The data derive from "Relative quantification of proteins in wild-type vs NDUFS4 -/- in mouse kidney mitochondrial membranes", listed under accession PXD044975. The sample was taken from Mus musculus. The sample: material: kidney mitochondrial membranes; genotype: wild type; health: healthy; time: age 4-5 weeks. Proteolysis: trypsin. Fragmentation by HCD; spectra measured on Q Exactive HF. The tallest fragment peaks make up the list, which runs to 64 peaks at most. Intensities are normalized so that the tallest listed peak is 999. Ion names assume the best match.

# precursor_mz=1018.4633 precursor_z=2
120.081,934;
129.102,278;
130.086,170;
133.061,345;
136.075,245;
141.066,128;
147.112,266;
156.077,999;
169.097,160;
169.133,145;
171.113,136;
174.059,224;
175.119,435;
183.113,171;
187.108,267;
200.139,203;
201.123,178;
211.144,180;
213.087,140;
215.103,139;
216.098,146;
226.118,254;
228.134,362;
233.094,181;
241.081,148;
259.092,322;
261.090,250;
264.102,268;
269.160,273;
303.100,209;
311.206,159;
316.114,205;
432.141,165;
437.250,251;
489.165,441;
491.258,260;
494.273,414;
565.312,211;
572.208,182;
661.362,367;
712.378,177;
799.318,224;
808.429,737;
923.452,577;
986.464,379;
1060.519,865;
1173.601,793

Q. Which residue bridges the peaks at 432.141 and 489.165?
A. gap=57.024; residue=glycine (G); residue mass=57.021

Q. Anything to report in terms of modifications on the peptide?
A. Yes. The peptide carries the following: acetylation on the N-terminus and oxidation on M5.

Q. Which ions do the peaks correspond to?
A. y1 175.119, y4 491.258, y6 661.362, y7 808.429, y8 923.452, y9 1060.519, y10 1173.601, b1 174.059, b2 303.100, b3 432.141, b4 489.165, parent-CH4SO++ 986.464, GI internal 171.113, NI-CO internal 200.139, QS internal 216.098, NI internal 228.134, EE-H2O internal 241.081, EE internal 259.092, EEG internal 316.114, F immonium 120.081

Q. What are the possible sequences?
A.
1. (+42.01)-MEEGM(+15.99)NILHDFGIQSTR (99%)

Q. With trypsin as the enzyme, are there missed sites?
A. Missed cleavages: none.

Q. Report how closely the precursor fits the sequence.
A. m/z (calc) = 1018.4642; error = -0.9 ppm.

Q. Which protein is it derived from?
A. Glucose-6-phosphatase catalytic subunit 1 (G6pc1, P35576), residues 1 to 17.

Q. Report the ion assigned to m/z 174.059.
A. The peak at m/z 174.059 is b1: the first residue (M), charge 1+.